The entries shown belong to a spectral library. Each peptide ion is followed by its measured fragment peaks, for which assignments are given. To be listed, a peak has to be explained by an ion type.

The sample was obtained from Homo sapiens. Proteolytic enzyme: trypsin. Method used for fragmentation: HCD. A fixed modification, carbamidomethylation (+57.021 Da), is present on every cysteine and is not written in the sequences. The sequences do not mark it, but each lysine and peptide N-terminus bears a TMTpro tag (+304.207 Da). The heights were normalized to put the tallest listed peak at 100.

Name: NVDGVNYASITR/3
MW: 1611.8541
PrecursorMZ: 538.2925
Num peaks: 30
136.075 64 imm(Y)
158.092 8 y1-NH3+
173.128 5 SI-CO internal
175.119 29 y1+
201.123 3 SI internal
250.118 15 NY-CO internal
259.140 19 y2-NH3+
276.166 9 y2+
278.113 8 NY internal
305.215 13 tag ion
349.150 4 NYA internal
372.223 15 y3-NH3+
389.250 9 y3+
391.264 5 a1+
419.258 58 b1+
476.282 52 y4+
490.331 9 a2+
518.326 34 b2+
529.307 4 y5-H2O+
547.318 60 y5+
633.353 36 b3+
690.374 100 b4+
710.380 30 y6+
771.430 3 b5-H2O+
789.445 16 b5+
807.396 17 y7-NH3+
824.424 52 y7+
903.484 15 b6+
963.489 5 y9-NH3+
980.511 4 y9+
Match confidence: 99%

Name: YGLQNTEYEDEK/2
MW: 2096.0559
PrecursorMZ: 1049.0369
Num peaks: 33
243.107 10 QN internal
305.216 83 tag ion
440.284 76 a1+
451.321 71 y1+
468.278 98 b1+
525.300 80 b2+
562.352 23 y2-H2O+
580.363 100 y2+
610.389 45 a3+
638.381 89 b3+
677.377 13 y3-H2O+
695.392 50 y3+
738.447 11 a4+
766.441 72 b4+
806.422 10 y4-H2O+
824.429 51 y4+
880.485 54 b5+
953.536 17 a6+
981.532 38 b6+
987.495 65 y5+
1040.022 15 prec-H2O++
1093.558 11 b7-NH3+
1110.572 56 b7+
1116.542 37 y6+
1217.585 31 y7+
1273.636 24 b8+
1331.632 34 y8+
1402.679 21 b9+
1442.669 11 y9-NH3+
1459.677 10 y9+
1517.698 47 b10+
1629.790 22 y11+
1646.751 11 b11+
Match confidence: 99%

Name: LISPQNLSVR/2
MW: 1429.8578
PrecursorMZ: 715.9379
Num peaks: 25
112.087 10 imm(R-NH3)
158.092 19 y1-NH3+
175.119 100 y1+
257.161 11 y2-NH3+
274.187 11 y2+
305.215 51 tag ion
340.161 28 PQN internal
390.304 35 a1+
418.299 86 b1+
427.193 10 SPQN internal
453.245 16 PQNL internal
474.302 10 y4+
531.383 48 b2+
540.277 21 PQNLS internal
571.319 13 y5-NH3+
588.346 10 y5+
600.404 13 b3-H2O+
618.418 73 b3+
796.429 24 y7-NH3+
813.456 57 y7+
843.527 15 b5+
883.463 11 y8-NH3+
900.487 63 y8+
957.568 18 b6+
1013.572 73 y9+
Match confidence: 99%